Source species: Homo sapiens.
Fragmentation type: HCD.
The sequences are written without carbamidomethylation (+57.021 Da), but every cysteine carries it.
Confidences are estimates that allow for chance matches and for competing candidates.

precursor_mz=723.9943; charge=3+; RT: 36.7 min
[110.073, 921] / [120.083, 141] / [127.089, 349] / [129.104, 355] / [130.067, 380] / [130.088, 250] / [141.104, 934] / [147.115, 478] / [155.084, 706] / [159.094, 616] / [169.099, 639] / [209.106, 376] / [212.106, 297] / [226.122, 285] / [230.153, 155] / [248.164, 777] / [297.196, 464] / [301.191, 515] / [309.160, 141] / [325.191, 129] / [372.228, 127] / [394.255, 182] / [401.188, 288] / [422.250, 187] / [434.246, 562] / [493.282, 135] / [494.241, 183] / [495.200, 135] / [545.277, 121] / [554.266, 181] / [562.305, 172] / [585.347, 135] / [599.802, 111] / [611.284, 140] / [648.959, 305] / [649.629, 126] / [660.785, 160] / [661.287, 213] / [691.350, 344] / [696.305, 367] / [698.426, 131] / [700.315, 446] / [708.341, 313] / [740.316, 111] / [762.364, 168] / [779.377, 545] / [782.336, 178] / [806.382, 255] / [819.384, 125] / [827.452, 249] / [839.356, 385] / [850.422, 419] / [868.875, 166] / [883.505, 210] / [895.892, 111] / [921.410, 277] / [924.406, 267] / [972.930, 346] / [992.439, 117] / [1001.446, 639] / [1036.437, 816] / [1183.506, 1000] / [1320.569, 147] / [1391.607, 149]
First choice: APGPGINGDAHFDDDEQWTK
How sure: 95%
Modifications: none | Precursor mass error: +9.7 ppm | Share of listed intensity explained: 81% | Bond coverage: 18 of 19 | Protein match: Stromelysin-1 (MMP3, P08254) | Organism: Homo sapiens | Observed mass: 2168.961 Da
Peaks accounted for: imm H = 110.073; imm F = 120.083; int. PG-CO = 127.089; y1-H2O = 129.104; y1-NH3 = 130.088; a2 = 141.104; y1 = 147.115; int. PG = 155.084; imm W = 159.094; b2 = 169.099; int. AH = 209.106; int. GPG = 212.106; b3 = 226.122; y2-H2O = 230.153; y2 = 248.164; int. PGPG = 309.160; int. GPGI = 325.191; y3 = 434.246; b6 = 493.282; b11²⁺ = 494.241; y4-NH3 = 545.277; int. PGINGD = 554.266; y4 = 562.305; y17³⁺ = 648.959; y10²⁺ = 660.785; y10²⁺ M+1 = 661.287; y5 = 691.350; y11²⁺ = 696.305; y19³⁺ = 700.315; b15²⁺ = 740.316; b9 = 779.377; y13²⁺ = 782.336; y6 = 806.382; y14²⁺ = 839.356; b10 = 850.422; b17²⁺ = 868.875; y15²⁺ = 895.892; y7 = 921.410; y16²⁺ = 924.406; y17²⁺ = 972.930; y18-H2O²⁺ = 992.439; y18²⁺ = 1001.446; y8 = 1036.437; y9 = 1183.506; y10 = 1320.569; y11 = 1391.607